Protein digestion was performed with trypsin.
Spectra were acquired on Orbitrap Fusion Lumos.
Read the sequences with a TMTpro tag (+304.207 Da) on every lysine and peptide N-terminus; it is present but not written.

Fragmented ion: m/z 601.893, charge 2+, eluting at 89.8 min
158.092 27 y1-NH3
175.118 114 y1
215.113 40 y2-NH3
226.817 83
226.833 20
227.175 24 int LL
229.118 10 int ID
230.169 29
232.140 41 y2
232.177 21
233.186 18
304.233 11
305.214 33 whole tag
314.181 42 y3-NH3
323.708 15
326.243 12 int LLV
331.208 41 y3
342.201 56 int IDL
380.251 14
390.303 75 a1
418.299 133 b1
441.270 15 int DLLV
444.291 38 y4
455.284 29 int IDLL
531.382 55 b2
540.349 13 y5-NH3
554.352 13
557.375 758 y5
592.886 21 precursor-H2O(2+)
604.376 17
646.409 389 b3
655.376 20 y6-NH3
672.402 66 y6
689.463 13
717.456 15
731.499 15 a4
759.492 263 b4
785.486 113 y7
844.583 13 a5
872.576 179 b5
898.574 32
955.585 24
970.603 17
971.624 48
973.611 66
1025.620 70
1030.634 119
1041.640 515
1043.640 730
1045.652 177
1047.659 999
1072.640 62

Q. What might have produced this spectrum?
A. IIDLLVGR
How sure: very high, 99%

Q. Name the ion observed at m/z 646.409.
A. The peak at m/z 646.409 is the ion b3, which here means the first 3 residues (IID), charge 1+.

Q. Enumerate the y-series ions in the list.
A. y1, y2, y3, y4, y5, y6 and y7.

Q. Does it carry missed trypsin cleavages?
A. No missed cleavages.